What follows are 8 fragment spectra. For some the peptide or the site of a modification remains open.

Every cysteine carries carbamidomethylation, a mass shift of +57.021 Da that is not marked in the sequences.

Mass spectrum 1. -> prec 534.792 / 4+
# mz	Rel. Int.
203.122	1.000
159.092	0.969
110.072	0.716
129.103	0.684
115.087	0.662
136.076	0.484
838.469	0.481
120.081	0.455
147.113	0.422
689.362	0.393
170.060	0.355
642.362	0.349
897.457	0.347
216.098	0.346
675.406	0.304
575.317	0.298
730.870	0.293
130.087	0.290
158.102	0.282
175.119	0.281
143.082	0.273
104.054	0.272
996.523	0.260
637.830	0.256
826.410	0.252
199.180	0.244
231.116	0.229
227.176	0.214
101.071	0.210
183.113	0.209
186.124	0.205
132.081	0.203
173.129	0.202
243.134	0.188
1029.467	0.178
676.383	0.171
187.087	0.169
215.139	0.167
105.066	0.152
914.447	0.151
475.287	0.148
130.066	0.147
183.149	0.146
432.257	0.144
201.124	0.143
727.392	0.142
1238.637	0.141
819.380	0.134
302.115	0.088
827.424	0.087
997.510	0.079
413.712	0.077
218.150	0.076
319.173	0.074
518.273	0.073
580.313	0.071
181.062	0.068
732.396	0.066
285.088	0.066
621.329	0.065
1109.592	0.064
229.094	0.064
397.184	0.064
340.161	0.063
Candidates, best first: {"ISQVGDGKIEIVAHNE[+14.0157]LSGR": "probable, 90%"}
Modifications: methylation on E16; Observed mass: 2135.139 Da
Matched peaks: 101.071 -> Q immonium, 110.072 -> H immonium, 173.129 -> a2, 175.119 -> y1, 183.113 -> b2-H2O, 201.124 -> b2, 319.173 -> y3, 413.712 -> y7^2, 432.257 -> y4, 575.317 -> y5, 689.362 -> y6, 826.410 -> y7, 897.457 -> y8, 996.523 -> y9, 1109.592 -> y10, 1238.637 -> y11

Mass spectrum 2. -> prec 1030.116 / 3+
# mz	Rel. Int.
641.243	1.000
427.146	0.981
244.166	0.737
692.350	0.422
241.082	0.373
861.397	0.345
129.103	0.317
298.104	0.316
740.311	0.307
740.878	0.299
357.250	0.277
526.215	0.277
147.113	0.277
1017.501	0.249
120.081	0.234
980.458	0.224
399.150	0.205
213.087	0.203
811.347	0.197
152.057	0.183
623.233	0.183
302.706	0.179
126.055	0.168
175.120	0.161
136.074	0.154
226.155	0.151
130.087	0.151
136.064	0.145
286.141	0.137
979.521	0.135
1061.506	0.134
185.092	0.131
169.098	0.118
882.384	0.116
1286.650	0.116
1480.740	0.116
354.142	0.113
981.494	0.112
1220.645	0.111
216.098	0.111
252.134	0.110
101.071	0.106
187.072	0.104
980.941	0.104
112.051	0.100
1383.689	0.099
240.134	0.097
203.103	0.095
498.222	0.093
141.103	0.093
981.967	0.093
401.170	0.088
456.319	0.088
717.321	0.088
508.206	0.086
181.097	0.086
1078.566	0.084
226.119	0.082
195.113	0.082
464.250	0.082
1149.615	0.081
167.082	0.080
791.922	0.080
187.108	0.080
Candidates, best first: {"S[+79.9663]GSGT[+79.9663]PDTTSDASVLAPPPTAPWAGTETQK as its M+1 isotope": "unlikely, 10%", "SGSGT[+79.9663]PDTTSDAS[+79.9663]VLAPPPTAPWAGTETQK as its M+1 isotope": "unlikely, 10%", "SGSGT[+79.9663]PDTTS[+79.9663]DASVLAPPPTAPWAGTETQK as its M+1 isotope": "unlikely, 5%", "SGS[+79.9663]GT[+79.9663]PDTTSDASVLAPPPTAPWAGTETQK as its M+1 isotope": "unlikely, 5%"}
Too few site-determining ions to place the modification firmly.
Observed mass: 3087.326 Da (M+1 peak)
Matched peaks (top candidate): 101.071 -> Q immonium, 129.103 -> y1-H2O, 130.087 -> y1-NH3, 147.113 -> y1, 692.350 -> y13^2, 740.878 -> y14^2, 1017.501 -> y9, 1286.650 -> y12, 1383.689 -> y13, 1480.740 -> y14

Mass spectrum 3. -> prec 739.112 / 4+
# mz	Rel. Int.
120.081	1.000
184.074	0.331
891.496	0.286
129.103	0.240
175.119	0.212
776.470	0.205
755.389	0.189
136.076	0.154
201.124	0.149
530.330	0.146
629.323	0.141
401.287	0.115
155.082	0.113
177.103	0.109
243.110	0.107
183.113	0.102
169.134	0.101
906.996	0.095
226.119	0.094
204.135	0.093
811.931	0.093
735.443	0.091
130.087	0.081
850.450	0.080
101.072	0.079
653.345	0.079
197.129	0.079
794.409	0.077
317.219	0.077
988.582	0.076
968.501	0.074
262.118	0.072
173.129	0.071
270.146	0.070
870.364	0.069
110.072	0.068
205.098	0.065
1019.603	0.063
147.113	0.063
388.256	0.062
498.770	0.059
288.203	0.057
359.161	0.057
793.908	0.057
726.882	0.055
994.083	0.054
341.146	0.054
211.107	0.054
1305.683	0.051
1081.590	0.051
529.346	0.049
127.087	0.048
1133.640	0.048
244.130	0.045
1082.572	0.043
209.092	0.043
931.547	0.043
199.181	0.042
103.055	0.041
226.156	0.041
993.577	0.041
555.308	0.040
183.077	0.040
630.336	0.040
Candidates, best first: {"DKDYSFNFANQLGFGDNKDFVELLR as its M+1 isotope": "confident, 98%"}
Modifications: none; Observed mass: 2952.419 Da (M+1 peak)
Matched peaks: 101.072 -> Q immonium, 120.081 -> F immonium, 136.076 -> Y immonium, 175.119 -> y1, 177.103 -> GF-CO internal, 205.098 -> GF internal, 226.119 -> b2-H2O, 243.110 -> NQ internal, 244.130 -> b2, 262.118 -> FN internal, 288.203 -> y2, 341.146 -> b3-H2O, 359.161 -> b3, 401.287 -> y3, 530.330 -> y4, 653.345 -> y11^2, 726.882 -> y12^2, 755.389 -> y13^2, 776.470 -> y6, 811.931 -> y14^2, 870.364 -> b7, 891.496 -> y7, 968.501 -> y17^2, 1133.640 -> y9, 1305.683 -> y11

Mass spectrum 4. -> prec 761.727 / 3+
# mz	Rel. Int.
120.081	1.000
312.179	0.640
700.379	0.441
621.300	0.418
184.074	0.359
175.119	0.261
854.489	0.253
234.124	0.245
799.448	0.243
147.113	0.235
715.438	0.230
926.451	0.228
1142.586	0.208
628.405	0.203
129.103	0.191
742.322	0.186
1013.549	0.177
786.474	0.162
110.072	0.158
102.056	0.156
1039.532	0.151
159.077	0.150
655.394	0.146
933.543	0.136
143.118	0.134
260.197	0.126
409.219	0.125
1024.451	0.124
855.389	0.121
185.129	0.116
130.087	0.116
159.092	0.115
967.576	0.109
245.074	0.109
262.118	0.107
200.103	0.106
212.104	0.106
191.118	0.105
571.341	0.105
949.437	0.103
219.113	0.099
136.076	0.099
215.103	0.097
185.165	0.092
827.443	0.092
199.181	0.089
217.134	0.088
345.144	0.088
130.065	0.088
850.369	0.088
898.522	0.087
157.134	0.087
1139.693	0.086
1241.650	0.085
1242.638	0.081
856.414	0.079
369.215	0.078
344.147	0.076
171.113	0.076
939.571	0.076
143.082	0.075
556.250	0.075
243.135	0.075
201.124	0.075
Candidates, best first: {"RFAPVEVVDEVIALWEDHR as its M+3 isotope": "confident, 99%"}
Modifications: none; Observed mass: 2282.159 Da (M+3 peak)
Matched peaks: 102.056 -> E immonium, 110.072 -> H immonium, 120.081 -> F immonium, 159.092 -> W immonium, 175.119 -> y1, 312.179 -> y2, 344.147 -> VDE internal, 556.250 -> y4, 571.341 -> b5, 700.379 -> b6, 742.322 -> y5, 799.448 -> b7, 898.522 -> b8, 926.451 -> y7, 1013.549 -> b9, 1039.532 -> y8, 1142.586 -> b10, 1241.650 -> b11

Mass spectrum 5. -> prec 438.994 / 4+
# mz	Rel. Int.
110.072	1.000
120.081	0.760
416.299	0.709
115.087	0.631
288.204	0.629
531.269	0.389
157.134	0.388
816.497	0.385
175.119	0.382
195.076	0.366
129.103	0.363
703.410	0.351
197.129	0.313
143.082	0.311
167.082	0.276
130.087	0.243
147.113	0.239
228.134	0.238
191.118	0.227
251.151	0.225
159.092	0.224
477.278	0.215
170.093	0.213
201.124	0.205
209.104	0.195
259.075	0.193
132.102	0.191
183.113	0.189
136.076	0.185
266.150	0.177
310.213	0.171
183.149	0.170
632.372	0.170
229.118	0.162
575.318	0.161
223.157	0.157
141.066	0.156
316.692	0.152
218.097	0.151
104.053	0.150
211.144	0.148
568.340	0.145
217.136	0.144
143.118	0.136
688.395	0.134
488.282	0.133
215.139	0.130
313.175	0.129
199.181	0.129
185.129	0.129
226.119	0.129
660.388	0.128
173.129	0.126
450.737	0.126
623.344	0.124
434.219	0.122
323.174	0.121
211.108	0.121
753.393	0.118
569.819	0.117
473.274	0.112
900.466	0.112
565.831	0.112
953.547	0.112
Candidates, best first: {"AALNMLNAHLATDLRK as its M+1 isotope": "likely, 80%", "AALN[+0.9840]MLNAHLATDLRK": "unlikely, 15%"}
The extra dalton could be deamidation or an isotope peak.
Observed mass: 1751.947 Da (M+1 peak)
Matched peaks (top candidate): 104.053 -> M immonium, 110.072 -> H immonium, 115.087 -> a2, 129.103 -> y1-H2O, 130.087 -> y1-NH3, 143.082 -> b2, 147.113 -> y1, 316.692 -> y5^2, 416.299 -> y3, 477.278 -> y8^2, 569.819 -> y10^2, 632.372 -> y5, 703.410 -> y6, 816.497 -> y7, 953.547 -> y8

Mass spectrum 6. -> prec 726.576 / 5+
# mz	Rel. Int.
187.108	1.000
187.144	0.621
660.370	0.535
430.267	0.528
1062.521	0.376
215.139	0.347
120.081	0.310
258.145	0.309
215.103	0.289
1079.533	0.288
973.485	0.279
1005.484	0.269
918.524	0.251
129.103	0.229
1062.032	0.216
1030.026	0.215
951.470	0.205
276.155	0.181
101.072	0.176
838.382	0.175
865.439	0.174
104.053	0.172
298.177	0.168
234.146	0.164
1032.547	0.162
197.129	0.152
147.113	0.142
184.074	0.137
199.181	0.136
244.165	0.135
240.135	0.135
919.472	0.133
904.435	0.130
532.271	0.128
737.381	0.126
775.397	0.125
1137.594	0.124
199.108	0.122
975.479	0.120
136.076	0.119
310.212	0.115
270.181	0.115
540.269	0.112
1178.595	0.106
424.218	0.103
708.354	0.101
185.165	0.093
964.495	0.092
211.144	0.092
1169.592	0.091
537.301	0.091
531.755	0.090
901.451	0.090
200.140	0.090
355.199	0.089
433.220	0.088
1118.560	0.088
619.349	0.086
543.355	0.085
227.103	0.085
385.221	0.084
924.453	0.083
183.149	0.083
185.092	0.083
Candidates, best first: {"DVMQNHLLQVLTLLAM[+15.9949]ERPISFSAEDIRDEK as its M+1 isotope": "confident, 98%"}
Modifications: oxidation on M16; Observed mass: 3627.844 Da (M+1 peak)
Matched peaks: 101.072 -> Q immonium, 104.053 -> M immonium, 120.081 -> F immonium, 129.103 -> y1-H2O, 147.113 -> y1, 183.149 -> PI-CO internal, 187.108 -> a2, 187.144 -> LT-CO internal, 197.129 -> LT-H2O internal, 211.144 -> PI internal, 215.103 -> b2, 215.139 -> LT internal, 258.145 -> y2-H2O, 276.155 -> y2, 298.177 -> PIS internal, 385.221 -> DIR internal, 531.755 -> y9^2, 540.269 -> b9^2, 660.370 -> y5, 708.354 -> y18^3, 775.397 -> y6, 838.382 -> b7, 904.435 -> y7, 951.470 -> b8, 973.485 -> y17-CH4SO^2, 975.479 -> y8, 1005.484 -> y17^2, 1030.026 -> y18-CH4SO^2, 1062.032 -> y18^2, 1062.521 -> y9, 1079.533 -> b9, 1118.560 -> y19^2, 1178.595 -> b10

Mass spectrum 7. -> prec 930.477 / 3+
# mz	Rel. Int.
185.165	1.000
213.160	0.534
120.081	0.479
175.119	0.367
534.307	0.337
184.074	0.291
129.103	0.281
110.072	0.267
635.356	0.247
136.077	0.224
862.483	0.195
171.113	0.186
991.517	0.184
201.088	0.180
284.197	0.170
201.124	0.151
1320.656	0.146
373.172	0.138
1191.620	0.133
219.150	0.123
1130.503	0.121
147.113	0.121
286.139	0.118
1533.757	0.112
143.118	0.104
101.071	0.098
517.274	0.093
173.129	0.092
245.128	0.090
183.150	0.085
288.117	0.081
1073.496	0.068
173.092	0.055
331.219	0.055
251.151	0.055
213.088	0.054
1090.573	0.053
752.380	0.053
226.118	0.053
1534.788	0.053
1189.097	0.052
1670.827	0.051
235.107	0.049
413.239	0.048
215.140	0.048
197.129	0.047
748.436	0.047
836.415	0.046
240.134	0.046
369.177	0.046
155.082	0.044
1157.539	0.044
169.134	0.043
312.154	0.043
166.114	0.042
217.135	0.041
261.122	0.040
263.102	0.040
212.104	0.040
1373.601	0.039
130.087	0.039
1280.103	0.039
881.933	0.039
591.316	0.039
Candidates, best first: {"IVAESGLDVYAHN[+0.9840]VETVENLTPYVR": "probable, 95%"}
Modifications: deamidation on N13; Observed mass: 2788.409 Da
Matched peaks: 110.072 -> H immonium, 136.077 -> Y immonium, 143.118 -> VA-CO internal, 171.113 -> VA internal, 173.092 -> AE-CO internal, 173.129 -> TV-CO internal, 175.119 -> y1, 185.165 -> a2, 197.129 -> LT-H2O internal, 201.088 -> AE internal, 201.124 -> TV internal, 213.160 -> b2, 215.140 -> LT internal, 235.107 -> YA internal, 261.122 -> PY internal, 284.197 -> b3, 286.139 -> GLD internal, 288.117 -> AES internal, 373.172 -> SGLD internal, 413.239 -> b4, 517.274 -> y4-NH3, 534.307 -> y4, 635.356 -> y5, 748.436 -> y6, 836.415 -> y14^2, 862.483 -> y7, 991.517 -> y8, 1090.573 -> y9, 1189.097 -> y21^2, 1191.620 -> y10, 1280.103 -> y23-H2O^2, 1320.656 -> y11, 1534.788 -> y13

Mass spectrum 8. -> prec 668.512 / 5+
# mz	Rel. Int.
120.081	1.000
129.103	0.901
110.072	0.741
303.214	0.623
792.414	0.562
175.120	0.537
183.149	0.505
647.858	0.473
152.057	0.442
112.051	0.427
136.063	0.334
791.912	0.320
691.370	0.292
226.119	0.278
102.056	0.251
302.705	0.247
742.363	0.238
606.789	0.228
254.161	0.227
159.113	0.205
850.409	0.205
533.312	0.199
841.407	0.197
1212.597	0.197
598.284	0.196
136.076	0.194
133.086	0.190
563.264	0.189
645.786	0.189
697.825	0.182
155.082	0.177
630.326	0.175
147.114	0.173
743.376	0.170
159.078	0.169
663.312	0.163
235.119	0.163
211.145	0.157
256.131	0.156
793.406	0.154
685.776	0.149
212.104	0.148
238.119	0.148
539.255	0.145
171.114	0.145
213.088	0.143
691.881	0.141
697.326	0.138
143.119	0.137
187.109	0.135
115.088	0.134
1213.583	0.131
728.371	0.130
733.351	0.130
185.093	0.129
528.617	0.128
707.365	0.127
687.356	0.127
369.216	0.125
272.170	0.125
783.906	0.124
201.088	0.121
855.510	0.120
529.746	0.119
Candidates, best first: {"RPNS[+79.9663]TGHGPDGMTPGTPLSALPHQGYPDDKR as its M+2 isotope": "possible, 55%", "RPNST[+79.9663]GHGPDGMTPGTPLSALPHQGYPDDKR as its M+2 isotope": "unlikely, 25%"}
Too few site-determining ions to place the modification firmly.
Observed mass: 3337.524 Da (M+2 peak)
Matched peaks (top candidate): 110.072 -> H immonium, 136.076 -> Y immonium, 175.120 -> y1, 238.119 -> TPG-H2O internal, 254.161 -> b2, 256.131 -> TPG internal, 303.214 -> y2, 369.216 -> GTPL internal, 529.746 -> b11-H3PO4^2, 598.284 -> y10-NH3^2, 606.789 -> y10^2, 630.326 -> y5, 645.786 -> b13-H3PO4^2, 685.776 -> b13-H2O^2, 733.351 -> y13-H2O^2, 742.363 -> y13^2, 850.409 -> y7, 1212.597 -> y10

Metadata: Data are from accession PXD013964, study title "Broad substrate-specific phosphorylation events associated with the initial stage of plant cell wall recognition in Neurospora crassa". Derived from Neurospora crassa. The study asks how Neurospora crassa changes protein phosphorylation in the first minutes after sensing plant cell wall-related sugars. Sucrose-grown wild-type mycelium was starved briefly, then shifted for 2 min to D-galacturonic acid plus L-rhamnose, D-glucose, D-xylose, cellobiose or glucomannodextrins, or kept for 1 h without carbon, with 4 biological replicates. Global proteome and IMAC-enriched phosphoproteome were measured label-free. The sample was digested using trypsin. Instrument | Q Exactive.